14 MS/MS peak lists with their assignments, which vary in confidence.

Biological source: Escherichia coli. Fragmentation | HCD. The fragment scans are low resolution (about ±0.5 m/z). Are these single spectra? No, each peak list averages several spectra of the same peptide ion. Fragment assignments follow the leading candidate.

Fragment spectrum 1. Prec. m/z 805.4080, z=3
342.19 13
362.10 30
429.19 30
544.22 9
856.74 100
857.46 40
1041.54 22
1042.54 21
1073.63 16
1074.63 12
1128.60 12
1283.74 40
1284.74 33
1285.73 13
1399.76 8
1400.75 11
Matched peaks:
  1073.63 y(10)
  1283.74 y(12)
  856.74 y(16)++
  362.10 y(3) or b(3)
  1074.63 y(10) M+1
  1284.74 y(12) M+1
Candidates, best first:
#1 VMMLLDPESDPLGAGYHIIQSK: toss-up, 60%

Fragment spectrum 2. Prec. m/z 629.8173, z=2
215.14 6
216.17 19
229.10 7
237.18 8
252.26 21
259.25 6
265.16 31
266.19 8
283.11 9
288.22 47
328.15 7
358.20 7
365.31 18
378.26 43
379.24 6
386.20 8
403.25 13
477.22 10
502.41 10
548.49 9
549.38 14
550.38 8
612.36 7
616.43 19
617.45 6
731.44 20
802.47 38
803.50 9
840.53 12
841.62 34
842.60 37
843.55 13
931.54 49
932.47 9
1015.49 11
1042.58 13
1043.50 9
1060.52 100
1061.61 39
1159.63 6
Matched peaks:
  288.22 y(2)
  403.25 y(3)
  502.41 y(4)
  616.43 y(5)
  731.44 y(6)
  802.47 y(7)
  931.54 y(8)
  1060.52 y(9)
  1159.63 y(10)
  328.15 b(3)
  386.20 y(3)-NH3
  1042.58 y(9)-H2O
  617.45 y(5) M+1
  803.50 y(7) M+1
  932.47 y(8) M+1
  1061.61 y(9) M+1
Candidates, best first:
#1 VVEEAN(+0.98)NVDIR: likely, 65%
#2 VVEEANN(+0.98)VDIR: long shot, 35%
Too few site-determining ions to place the modification firmly.

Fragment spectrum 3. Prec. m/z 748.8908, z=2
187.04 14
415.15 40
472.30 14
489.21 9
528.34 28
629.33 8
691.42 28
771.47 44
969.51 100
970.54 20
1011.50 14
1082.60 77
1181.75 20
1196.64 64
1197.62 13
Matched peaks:
  691.42 y(6)
  969.51 y(8)
  1082.60 y(9)
  1196.64 y(10)
  415.15 b(4)
  528.34 b(5)
  187.04 y(2)-NH3
  970.54 y(8) M+1
  1197.62 y(10) M+1
Candidates, best first:
#1 SNVNLYDFLLNGK: very likely, 90%
Formula: C68H105N17O21
Explained intensity: 78%

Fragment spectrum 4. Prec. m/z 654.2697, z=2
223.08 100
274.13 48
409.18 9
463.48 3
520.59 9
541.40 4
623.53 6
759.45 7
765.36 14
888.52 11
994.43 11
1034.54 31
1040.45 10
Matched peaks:
  409.18 y(3)
  463.48 y(8)-H2O++
  1040.45 y(10)-NH3
  223.08 a(2)
  520.59 y(10)-H2O++ or y(10)-NH3++
Candidates, best first:
#1 SYGGNGDM(+15.99)TYAR: toss-up, 60%

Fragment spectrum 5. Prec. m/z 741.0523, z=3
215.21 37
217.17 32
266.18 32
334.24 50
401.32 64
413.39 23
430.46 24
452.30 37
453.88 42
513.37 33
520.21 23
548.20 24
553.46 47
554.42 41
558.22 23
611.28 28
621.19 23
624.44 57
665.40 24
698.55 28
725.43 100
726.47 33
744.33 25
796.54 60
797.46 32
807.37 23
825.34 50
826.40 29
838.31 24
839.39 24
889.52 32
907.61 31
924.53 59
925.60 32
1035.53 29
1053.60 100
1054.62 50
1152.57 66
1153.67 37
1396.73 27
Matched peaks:
  266.18 y(2)
  452.30 y(3)
  553.46 y(4)
  624.44 y(5)
  725.43 y(6)
  796.54 y(7)
  924.53 y(8)
  1053.60 y(9)
  1152.57 y(10)
  1396.73 y(12)
  215.21 b(2)
  401.32 b(3)
  548.20 b(4)
  825.34 b(6)
  413.39 b(6)++
  1035.53 y(9)-H2O
  807.37 b(6)-H2O
  520.21 a(4)
  726.47 y(6) M+1
  797.46 y(7) M+1
  826.40 b(6) M+1
  925.60 y(8) M+1
  1054.62 y(9) M+1
  1153.67 y(10) M+1
Candidates, best first:
#1 TLWFYNPFVEQATATWL(+6.02)K: near certain, 99%
Formula: C103[13C]6H151N23O27
Explained intensity: 69%

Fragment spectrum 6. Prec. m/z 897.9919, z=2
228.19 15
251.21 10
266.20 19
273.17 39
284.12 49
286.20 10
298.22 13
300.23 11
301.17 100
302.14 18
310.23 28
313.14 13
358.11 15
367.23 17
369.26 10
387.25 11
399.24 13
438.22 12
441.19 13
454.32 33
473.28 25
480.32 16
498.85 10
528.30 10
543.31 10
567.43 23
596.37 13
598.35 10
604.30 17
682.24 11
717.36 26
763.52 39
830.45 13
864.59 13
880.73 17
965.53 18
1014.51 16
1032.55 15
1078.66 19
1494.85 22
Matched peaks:
  266.20 y(2)
  367.23 y(3)
  454.32 y(4)
  567.43 y(5)
  763.52 y(7)
  864.59 y(8)
  965.53 y(9)
  1078.66 y(10)
  596.37 y(11)++
  1494.85 y(14)
  301.17 b(2)
  358.11 b(3)
  473.28 b(4)
  604.30 b(5)
  717.36 b(6)
  830.45 b(7)
  1032.55 b(9)
  1014.51 b(9)-H2O
  273.17 a(2)
Candidates, best first:
#1 YHGDMLLTTPVISTL(+6.02)K: near certain, 99%
Formula: C75[13C]6H133N19O24S
Explained intensity: 61%

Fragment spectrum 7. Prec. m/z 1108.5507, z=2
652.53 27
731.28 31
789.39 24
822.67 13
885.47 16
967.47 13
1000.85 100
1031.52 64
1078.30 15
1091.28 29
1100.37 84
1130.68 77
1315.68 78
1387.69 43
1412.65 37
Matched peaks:
  652.53 y(6)
  789.39 y(7)
  1031.52 y(10)
  1130.68 y(11)
  1315.68 y(13)
  1000.85 y(21)++
  731.28 b(8)
  885.47 y(8)-H2O
  1100.37 p-NH3++
Candidates, best first:
#1 TDAPSSATVANAVGANHSAFSLK: very likely, 90%
Formula: C94H150N28O34
Explained intensity: 77%

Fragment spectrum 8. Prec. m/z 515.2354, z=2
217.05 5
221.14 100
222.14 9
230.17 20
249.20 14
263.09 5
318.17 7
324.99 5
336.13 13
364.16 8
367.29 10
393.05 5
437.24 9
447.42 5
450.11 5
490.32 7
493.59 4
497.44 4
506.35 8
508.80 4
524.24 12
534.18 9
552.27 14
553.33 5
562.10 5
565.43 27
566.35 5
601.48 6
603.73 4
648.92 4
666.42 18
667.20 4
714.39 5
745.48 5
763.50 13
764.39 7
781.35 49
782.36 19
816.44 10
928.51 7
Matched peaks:
  230.17 y(2)
  367.29 y(3)
  565.43 y(5)
  666.42 y(6)
  781.35 y(7)
  928.51 y(8)
  249.20 b(2)
  364.16 b(3)
  763.50 y(7)-H2O
  221.14 a(2)
  336.13 a(3)
  437.24 a(4)
  506.35 p-H2O++
  566.35 y(5) M+1
  782.36 y(7) M+1
Candidates, best first:
#1 TFDTPTHPN: near certain, 99%
Formula: C45H64N12O16
Explained intensity: 67%

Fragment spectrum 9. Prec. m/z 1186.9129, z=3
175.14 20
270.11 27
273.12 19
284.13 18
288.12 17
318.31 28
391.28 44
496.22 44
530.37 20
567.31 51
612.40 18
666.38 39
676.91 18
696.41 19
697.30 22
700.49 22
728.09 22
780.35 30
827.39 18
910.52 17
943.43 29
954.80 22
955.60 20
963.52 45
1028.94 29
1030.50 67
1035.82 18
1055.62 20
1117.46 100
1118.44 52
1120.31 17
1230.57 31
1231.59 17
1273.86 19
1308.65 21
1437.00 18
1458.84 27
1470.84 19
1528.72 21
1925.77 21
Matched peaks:
  175.14 y(1)
  496.22 y(4)
  567.31 y(5)
  284.13 y(5)++
  666.38 y(6)
  780.35 y(7)
  943.43 y(8)
  1030.50 y(9)
  1117.46 y(10)
  1230.57 y(11)
  1458.84 y(13)
  288.12 b(3)
  700.49 b(7)
  1308.65 b(27)++
  1528.72 y(14)-NH3
  270.11 b(3)-H2O
  1118.44 y(10) M+1
  1231.59 y(11) M+1
Candidates, best first:
#1 SSLINNAMSGLNAAQAALNTASNNISSYNVAGYTR: very likely, 90%
Formula: C148H240N46O54S
Explained intensity: 56%

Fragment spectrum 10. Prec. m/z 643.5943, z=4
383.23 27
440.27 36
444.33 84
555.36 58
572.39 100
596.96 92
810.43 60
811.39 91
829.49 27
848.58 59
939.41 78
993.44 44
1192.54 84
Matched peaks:
  444.33 y(4)
  572.39 y(5)
  848.58 y(7)
  440.27 b(4)
  811.39 b(7)
  939.41 b(8)
  555.36 y(5)-NH3
  993.44 b(9)-NH3
  596.96 b(11)-H2O++
Candidates, best first:
#1 VPENLEEQAISLVGEDLYQALIK: very likely, 90%
Formula: C115H187N27O39
Explained intensity: 76%

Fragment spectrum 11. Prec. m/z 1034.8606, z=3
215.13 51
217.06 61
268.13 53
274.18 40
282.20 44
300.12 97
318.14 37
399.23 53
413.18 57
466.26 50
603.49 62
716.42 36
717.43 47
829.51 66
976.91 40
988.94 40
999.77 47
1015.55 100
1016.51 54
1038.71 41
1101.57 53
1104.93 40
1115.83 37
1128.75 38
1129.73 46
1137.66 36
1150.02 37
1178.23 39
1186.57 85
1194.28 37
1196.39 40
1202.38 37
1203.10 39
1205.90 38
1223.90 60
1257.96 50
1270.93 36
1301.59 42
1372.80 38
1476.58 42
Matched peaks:
  1015.55 y(9)
  1128.75 y(10)
  1301.59 y(23)++
  217.06 b(2)
  318.14 b(3)
  300.12 b(3)-H2O
  413.18 b(4)-H2O
  716.42 y(6) or b(7)
  829.51 y(7) or b(8)
  1137.66 b(21)++ or y(20)++
  1194.28 y(21)++ or b(22)++
  1016.51 y(9) M+1
Candidates, best first:
#1 SETIATLLAEDETLDENELGEIL(+6.02)HAIEK: very likely, 90%
Formula: C127[13C]6H218N32O52
Explained intensity: 34%

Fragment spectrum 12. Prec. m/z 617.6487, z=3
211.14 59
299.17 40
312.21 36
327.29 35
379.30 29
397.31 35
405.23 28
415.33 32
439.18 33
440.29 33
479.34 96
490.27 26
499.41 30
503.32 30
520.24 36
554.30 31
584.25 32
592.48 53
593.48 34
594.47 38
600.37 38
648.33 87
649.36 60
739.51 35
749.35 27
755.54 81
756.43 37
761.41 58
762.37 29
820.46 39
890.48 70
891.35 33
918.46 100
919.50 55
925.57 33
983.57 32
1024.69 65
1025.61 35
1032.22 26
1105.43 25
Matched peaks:
  405.23 y(3)
  520.24 y(4)
  648.33 y(5)
  761.41 y(6)
  890.48 y(7)
  1105.43 y(9)
  762.37 y(6) M+1
  891.35 y(7) M+1
Candidates, best first:
#1 SLPAYTLSQEIQDVMR: very likely, 90%
Formula: C80H131N21O27S
Explained intensity: 21%

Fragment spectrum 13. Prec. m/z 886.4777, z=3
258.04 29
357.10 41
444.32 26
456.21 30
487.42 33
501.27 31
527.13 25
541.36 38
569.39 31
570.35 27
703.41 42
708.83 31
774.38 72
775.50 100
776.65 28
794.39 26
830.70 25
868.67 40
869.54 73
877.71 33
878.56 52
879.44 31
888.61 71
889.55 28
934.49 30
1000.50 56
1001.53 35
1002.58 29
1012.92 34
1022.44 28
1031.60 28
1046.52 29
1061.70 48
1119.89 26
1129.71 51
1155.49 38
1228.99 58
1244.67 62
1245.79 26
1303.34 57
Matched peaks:
  444.32 y(4)
  501.27 y(5)
  703.41 y(7)
  774.38 y(8)
  1000.50 y(10)
  258.04 b(2)
  357.10 b(3)
  569.39 b(5)
  1244.67 b(11)
  794.39 b(7)-H2O or b(15)++
  1001.53 y(10) M+1
  1245.79 b(11) M+1
Candidates, best first:
#1 WAVLVNEFGEVGIDGALLADSGALLK: very likely, 90%
Formula: C122H193N29O37
Explained intensity: 30%

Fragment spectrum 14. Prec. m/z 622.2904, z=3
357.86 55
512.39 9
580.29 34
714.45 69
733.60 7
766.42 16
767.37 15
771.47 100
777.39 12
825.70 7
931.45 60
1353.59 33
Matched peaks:
  714.45 y(6)
  357.86 y(6)++
  771.47 y(7)
  931.45 y(8)
  512.39 b(5)-H2O
Candidates, best first:
#1 SPVDMFN(+0.98)AAC(+57.02)GPESLIR: very likely, 90%
Formula: C79H125N21O27S2
Explained intensity: 70%